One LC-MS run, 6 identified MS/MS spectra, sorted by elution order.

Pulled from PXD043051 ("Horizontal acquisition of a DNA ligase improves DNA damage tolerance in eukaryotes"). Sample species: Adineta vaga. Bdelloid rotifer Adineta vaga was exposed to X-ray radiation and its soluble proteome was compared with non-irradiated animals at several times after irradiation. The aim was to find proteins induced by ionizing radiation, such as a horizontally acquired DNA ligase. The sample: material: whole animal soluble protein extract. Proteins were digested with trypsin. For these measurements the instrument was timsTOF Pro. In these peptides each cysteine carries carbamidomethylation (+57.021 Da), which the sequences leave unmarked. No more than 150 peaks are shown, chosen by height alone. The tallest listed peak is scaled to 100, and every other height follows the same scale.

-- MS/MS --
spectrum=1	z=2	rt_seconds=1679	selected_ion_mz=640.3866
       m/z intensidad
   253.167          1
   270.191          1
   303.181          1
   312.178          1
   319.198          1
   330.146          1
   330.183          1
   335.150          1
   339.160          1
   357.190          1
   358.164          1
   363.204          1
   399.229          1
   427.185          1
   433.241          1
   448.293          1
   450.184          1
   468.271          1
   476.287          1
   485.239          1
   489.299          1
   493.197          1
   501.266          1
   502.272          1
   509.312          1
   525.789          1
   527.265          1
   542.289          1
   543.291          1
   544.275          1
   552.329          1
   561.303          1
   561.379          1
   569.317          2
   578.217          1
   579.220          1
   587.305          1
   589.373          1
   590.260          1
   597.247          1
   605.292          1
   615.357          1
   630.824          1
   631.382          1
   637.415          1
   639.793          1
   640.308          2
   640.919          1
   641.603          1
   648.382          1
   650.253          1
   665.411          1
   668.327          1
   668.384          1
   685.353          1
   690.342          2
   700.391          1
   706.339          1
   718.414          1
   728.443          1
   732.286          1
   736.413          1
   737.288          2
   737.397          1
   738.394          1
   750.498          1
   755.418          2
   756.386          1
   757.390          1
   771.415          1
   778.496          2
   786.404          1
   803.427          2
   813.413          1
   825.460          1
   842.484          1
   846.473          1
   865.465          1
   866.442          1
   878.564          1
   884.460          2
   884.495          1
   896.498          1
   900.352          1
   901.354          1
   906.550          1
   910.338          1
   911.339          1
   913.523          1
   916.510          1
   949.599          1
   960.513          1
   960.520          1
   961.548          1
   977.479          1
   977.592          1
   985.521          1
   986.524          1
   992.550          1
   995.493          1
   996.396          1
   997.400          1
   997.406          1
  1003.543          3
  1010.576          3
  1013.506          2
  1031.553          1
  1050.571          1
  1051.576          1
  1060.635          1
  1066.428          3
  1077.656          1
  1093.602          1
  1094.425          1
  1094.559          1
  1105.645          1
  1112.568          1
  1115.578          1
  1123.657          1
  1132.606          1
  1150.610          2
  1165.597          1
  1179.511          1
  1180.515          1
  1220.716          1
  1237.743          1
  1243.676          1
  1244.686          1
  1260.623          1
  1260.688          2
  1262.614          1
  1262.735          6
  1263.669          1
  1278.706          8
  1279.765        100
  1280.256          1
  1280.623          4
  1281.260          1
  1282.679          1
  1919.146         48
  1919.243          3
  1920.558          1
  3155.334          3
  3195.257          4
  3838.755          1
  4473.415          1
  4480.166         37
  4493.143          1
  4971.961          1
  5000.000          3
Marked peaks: [(303.181, "y2"), (615.357, "y5"), (728.443, "y6"), (842.484, "y7"), (913.523, "y8"), (1010.576, "y9"), (1123.657, "y10"), (270.191, "b2"), (552.329, "b5"), (665.411, "b6"), (778.496, "b7"), (906.550, "b8"), (977.592, "b9"), (489.299, "b9^2"), (1105.645, "b10"), (357.190, "y3-17"), (485.239, "y4-17"), (825.460, "y7-17"), (896.498, "y8-17"), (253.167, "b2-17"), (648.382, "b6-17"), (637.415, "a6"), (750.498, "a7"), (949.599, "a9"), (1077.656, "a10"), (631.382, "prec-18^2"), (1279.765, "prec")]
Suggested sequence: RLPANLIQAQR
Certainty: 90%
Calculated mass: 1278.7521 Da | Bonds covered: 10 of 10
Probably co-isolated: KFSLLEQNATK, 2+, precursor 639.86. Ions: y3 319.198, b3 363.204, y4 433.241, b4 476.287, y5 561.303, b5 589.373, y6 690.342, b6 718.414, y7 803.427, b7 846.473, y8 916.510, b8 960.513, y9 1003.543, b9 1031.553, b10 1132.606, y10 1150.610

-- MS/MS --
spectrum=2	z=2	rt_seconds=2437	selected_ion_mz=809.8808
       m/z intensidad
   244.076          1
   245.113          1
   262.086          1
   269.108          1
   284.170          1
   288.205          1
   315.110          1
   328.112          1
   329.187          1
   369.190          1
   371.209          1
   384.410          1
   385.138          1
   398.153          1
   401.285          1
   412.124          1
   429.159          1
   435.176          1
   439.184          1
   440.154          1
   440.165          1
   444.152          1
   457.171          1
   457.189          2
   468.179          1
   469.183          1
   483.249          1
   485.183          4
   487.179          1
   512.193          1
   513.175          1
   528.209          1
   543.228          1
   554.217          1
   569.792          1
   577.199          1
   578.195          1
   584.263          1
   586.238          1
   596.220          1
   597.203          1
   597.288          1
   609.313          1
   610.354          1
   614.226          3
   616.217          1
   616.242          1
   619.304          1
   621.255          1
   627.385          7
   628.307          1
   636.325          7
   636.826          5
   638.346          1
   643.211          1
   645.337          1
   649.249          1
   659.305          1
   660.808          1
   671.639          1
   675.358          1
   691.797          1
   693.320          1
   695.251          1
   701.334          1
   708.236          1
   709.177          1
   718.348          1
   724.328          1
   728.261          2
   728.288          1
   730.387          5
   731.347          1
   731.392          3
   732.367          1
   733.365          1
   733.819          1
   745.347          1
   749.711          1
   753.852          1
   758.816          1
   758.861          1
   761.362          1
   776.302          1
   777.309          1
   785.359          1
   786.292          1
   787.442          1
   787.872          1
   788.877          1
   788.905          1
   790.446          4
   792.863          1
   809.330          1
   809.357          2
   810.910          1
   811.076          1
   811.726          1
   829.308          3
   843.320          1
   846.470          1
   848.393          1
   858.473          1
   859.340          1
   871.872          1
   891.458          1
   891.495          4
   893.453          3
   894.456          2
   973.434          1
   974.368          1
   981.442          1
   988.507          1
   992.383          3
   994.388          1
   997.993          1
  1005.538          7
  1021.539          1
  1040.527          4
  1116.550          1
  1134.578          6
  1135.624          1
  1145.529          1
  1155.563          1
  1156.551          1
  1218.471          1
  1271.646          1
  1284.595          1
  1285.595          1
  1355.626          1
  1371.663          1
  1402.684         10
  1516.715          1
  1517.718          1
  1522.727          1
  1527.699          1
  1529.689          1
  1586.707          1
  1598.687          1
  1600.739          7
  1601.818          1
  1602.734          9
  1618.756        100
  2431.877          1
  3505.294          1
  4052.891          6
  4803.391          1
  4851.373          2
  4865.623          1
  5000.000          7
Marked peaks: [(288.205, "y2"), (401.285, "y3"), (627.385, "y5"), (790.446, "y6"), (891.495, "y7"), (1005.538, "y8"), (1134.578, "y9"), (1271.646, "y10"), (636.325, "y10^2"), (1402.684, "y11"), (485.183, "b4"), (614.226, "b5"), (728.261, "b6"), (829.308, "b7"), (992.383, "b8"), (1218.471, "b10"), (610.354, "y5-17"), (988.507, "y8-17"), (596.220, "b5-18"), (974.368, "b8-18"), (457.189, "a4"), (1618.756, "prec"), (398.153, "int. EMH"), (512.193, "int. MHEN"), (636.826, "y10^2 isotope")]
Suggested sequence: SEMHENTYPEILR
Certainty: 99%
Calculated mass: 1617.7457 Da | Bonds covered: 9 of 12

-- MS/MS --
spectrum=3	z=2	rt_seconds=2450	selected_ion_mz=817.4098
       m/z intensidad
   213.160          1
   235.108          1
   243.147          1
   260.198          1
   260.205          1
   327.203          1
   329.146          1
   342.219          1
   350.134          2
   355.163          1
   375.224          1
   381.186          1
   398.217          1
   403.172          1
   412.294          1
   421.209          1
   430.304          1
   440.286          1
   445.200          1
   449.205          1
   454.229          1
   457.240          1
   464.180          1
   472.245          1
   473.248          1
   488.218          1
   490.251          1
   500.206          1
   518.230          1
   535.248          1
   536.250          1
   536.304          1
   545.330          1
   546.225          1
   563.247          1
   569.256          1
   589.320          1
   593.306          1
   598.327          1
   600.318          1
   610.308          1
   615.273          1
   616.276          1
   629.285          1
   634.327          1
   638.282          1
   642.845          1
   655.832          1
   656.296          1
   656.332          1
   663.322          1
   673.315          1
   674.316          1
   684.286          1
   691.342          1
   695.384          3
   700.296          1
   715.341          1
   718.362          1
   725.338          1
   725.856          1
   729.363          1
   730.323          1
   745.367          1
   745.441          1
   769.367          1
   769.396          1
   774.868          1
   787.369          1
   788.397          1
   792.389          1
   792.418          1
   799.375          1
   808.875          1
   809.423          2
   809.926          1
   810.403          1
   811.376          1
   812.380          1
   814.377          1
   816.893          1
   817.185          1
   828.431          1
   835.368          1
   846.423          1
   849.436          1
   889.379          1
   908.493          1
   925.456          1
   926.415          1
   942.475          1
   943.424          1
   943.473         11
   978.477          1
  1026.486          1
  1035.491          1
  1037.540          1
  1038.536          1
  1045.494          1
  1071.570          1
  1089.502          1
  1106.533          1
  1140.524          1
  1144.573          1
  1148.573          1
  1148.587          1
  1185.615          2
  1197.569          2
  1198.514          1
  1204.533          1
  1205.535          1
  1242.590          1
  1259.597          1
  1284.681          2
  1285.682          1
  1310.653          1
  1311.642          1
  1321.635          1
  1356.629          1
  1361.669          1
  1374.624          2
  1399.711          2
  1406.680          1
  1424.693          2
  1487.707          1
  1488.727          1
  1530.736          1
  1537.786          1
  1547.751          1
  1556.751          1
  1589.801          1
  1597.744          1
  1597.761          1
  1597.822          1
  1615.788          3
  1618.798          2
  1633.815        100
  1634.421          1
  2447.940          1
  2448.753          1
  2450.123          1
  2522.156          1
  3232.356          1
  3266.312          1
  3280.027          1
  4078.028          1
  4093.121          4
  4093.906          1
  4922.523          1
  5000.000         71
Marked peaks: [(260.198, "y2"), (375.224, "y3"), (490.251, "y4"), (589.320, "y5"), (718.362, "y6"), (846.423, "y8"), (943.473, "y9"), (472.245, "y9^2"), (1071.570, "y10"), (1185.615, "y11"), (593.306, "y11^2"), (1284.681, "y12"), (642.845, "y12^2"), (1399.711, "y13"), (235.108, "b2"), (350.134, "b3"), (449.205, "b4"), (563.247, "b5"), (691.342, "b6"), (788.397, "b7"), (1045.494, "b10"), (1144.573, "b11"), (1259.597, "b12"), (1374.624, "b13"), (1487.707, "b14"), (925.456, "y9-18"), (634.327, "y12-17^2"), (546.225, "b5-17"), (421.209, "a4"), (535.248, "a5"), (1633.815, "prec"), (536.250, "a5 isotope"), (1285.682, "y12 isotope")]
Suggested sequence: SFDVNKPGAEVDDLK
Certainty: 90%
Calculated mass: 1632.7995 Da | Bonds covered: 12 of 14
Probably co-isolated: WSVDLGEPAAHPNSR, 2+, precursor 818.40. Ions: y4 473.248, b4 488.218, y5 610.308, b7 787.369, y8 849.436, y9 978.477, b10 1026.486, y10 1035.491, y11 1148.587

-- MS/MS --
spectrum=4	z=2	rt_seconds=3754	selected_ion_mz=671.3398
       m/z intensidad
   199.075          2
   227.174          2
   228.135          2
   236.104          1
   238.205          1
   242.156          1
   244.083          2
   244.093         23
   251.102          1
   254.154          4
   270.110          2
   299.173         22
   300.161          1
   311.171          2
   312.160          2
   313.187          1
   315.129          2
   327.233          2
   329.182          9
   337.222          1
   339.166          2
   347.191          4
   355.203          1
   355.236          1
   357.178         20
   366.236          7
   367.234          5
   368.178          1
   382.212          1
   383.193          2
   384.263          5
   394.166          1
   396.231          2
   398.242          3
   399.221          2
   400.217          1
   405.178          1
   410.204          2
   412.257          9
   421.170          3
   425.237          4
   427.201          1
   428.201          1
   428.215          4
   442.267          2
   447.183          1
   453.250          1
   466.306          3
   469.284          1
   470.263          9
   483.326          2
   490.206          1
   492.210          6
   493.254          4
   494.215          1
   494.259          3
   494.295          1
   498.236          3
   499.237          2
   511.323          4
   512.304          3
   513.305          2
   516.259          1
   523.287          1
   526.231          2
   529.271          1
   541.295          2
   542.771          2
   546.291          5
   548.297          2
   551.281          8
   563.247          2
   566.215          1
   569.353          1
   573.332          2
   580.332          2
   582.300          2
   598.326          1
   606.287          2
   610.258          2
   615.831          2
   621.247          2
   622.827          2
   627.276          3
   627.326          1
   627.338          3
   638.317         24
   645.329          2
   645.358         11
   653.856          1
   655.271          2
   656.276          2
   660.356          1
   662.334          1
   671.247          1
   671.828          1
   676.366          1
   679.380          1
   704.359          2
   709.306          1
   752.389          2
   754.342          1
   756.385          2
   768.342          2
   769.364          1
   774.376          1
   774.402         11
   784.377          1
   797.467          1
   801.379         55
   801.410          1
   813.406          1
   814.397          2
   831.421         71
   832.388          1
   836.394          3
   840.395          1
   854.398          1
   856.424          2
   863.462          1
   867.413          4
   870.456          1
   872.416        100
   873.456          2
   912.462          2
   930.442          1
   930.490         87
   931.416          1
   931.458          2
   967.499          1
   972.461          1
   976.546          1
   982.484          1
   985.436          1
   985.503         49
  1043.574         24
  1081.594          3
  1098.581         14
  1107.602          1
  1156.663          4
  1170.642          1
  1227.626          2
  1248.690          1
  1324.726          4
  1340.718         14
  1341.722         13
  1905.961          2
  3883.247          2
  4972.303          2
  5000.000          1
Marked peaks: [(347.191, "y3"), (551.281, "y5"), (638.317, "y6"), (801.379, "y7"), (872.416, "y8"), (985.503, "y9"), (493.254, "y9^2"), (1098.581, "y10"), (244.093, "b3"), (357.178, "b4"), (470.263, "b5"), (541.295, "b6"), (704.359, "b7"), (329.182, "y3-18"), (854.398, "y8-18"), (967.499, "y9-18"), (339.166, "b4-18"), (523.287, "b6-18"), (442.267, "a5"), (513.305, "a6"), (676.366, "a7"), (662.334, "prec-18^2"), (227.174, "int. LL"), (251.102, "int. YS"), (355.236, "int. GALL"), (405.178, "int. GFEA"), (421.170, "int. SGFE")]
Suggested sequence: DGALLAYSGFEAK
Certainty: 99%
Calculated mass: 1340.6612 Da | Bonds covered: 7 of 12

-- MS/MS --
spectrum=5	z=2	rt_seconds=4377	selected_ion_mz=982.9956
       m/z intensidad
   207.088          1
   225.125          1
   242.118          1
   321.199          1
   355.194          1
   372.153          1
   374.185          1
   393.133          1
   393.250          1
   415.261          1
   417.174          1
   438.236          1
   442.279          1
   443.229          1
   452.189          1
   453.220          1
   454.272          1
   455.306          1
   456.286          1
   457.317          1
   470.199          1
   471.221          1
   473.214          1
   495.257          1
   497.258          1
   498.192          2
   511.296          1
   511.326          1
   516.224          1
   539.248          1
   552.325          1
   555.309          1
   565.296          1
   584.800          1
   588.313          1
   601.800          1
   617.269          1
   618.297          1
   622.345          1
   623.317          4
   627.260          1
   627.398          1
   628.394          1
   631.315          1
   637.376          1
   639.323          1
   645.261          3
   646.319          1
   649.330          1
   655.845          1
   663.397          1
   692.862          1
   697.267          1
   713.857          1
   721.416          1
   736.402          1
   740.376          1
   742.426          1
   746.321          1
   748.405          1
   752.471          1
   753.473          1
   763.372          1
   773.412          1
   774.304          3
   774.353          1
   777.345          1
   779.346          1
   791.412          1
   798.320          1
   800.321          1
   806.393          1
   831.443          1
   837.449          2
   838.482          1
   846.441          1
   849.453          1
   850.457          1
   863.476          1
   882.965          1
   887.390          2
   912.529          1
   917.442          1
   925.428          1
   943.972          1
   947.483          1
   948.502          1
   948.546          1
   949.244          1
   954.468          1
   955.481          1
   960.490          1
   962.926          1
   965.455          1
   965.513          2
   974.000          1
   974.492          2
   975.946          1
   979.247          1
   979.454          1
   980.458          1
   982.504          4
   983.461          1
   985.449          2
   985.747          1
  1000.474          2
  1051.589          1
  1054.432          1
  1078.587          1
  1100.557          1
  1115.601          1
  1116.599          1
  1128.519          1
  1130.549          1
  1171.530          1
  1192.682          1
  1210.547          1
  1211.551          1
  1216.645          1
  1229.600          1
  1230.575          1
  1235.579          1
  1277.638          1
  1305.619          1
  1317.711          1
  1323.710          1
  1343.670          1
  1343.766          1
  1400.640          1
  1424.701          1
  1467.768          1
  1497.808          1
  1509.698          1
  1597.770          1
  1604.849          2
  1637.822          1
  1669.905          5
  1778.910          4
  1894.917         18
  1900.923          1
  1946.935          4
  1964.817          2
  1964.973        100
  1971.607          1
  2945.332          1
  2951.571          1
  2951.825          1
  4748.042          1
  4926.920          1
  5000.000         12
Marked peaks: [(438.236, "y4"), (495.257, "y5"), (623.317, "y7"), (736.402, "y8"), (837.449, "y9"), (965.513, "y10"), (1078.587, "y11"), (1467.768, "y14"), (1604.849, "y15"), (846.441, "y16^2"), (1778.910, "y17"), (947.483, "y18^2"), (498.192, "b5"), (645.261, "b6"), (774.304, "b7"), (887.390, "b8"), (1000.474, "b9"), (1128.519, "b10"), (1229.600, "b11"), (627.260, "b6-18"), (1597.770, "b16-17"), (470.199, "a5"), (617.269, "a6"), (974.000, "prec-18^2"), (974.492, "prec-17^2"), (1964.973, "prec")]
Suggested sequence: ADSSHFELLQTLGAGSFGK
Certainty: 99%
Calculated mass: 1963.9640 Da | Bonds covered: 14 of 18

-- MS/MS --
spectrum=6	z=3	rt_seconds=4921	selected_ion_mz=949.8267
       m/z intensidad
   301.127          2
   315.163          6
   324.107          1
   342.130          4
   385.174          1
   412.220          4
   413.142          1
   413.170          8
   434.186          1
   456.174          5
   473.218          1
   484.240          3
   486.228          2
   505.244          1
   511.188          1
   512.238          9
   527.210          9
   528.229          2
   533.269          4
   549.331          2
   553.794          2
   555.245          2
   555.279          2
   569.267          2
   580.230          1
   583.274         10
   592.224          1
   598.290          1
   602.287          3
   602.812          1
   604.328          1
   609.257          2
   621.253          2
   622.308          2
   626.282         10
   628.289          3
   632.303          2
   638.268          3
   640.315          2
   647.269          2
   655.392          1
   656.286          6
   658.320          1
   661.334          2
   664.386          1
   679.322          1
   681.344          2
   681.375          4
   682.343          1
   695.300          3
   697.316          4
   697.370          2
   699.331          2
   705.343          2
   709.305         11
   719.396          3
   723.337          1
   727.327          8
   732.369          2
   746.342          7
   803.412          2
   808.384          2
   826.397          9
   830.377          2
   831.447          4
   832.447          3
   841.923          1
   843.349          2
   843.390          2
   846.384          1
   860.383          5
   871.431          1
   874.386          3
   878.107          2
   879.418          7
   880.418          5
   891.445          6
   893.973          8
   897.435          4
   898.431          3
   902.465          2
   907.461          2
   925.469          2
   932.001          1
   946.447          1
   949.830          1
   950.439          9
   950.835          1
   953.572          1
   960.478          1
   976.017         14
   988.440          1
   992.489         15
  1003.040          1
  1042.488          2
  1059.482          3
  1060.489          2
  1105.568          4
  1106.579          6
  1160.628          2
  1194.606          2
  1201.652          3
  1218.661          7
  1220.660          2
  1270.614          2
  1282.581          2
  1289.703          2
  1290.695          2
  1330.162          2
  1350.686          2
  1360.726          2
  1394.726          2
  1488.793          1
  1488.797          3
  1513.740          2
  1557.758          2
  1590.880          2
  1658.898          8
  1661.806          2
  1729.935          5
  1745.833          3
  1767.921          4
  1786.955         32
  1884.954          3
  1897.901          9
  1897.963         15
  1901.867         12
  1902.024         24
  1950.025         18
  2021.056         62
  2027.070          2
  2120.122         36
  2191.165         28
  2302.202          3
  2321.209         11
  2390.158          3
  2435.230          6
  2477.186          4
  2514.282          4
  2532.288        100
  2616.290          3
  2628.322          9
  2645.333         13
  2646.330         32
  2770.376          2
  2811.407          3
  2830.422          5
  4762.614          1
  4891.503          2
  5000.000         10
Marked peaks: [(719.396, "y6"), (891.445, "y8"), (992.489, "y9"), (1105.568, "y10"), (1218.661, "y11"), (1289.703, "y12"), (1360.726, "y13"), (1488.797, "y14"), (1658.898, "y16"), (1729.935, "y17"), (1786.955, "y18"), (893.973, "y18^2"), (1950.025, "y19"), (2021.056, "y20"), (2120.122, "y21"), (2191.165, "y22"), (2435.230, "y24"), (2532.288, "y25"), (2646.330, "y26"), (315.163, "b3"), (412.220, "b4"), (656.286, "b6"), (727.327, "b7"), (826.397, "b8"), (897.435, "b9"), (1557.758, "b16"), (1350.686, "b27^2"), (2302.202, "y23-18"), (2514.282, "y25-18"), (2628.322, "y26-18"), (808.384, "b8-18"), (879.418, "b9-18"), (1042.488, "b10-18"), (699.331, "a7"), (342.130, "int. PDE"), (413.170, "int. PDEA"), (456.174, "int. NPDE"), (512.238, "int. PDEAV"), (583.274, "int. PDEAVA"), (880.418, "b9-18 isotope"), (898.431, "b9 isotope"), (1106.579, "y10 isotope")]
Suggested sequence: SINPDEAVAYGAAVQAAILTGDKSEEVK via the M+1 peak
Certainty: 90%
Calculated mass: 2845.4345 Da | Bonds covered: 19 of 27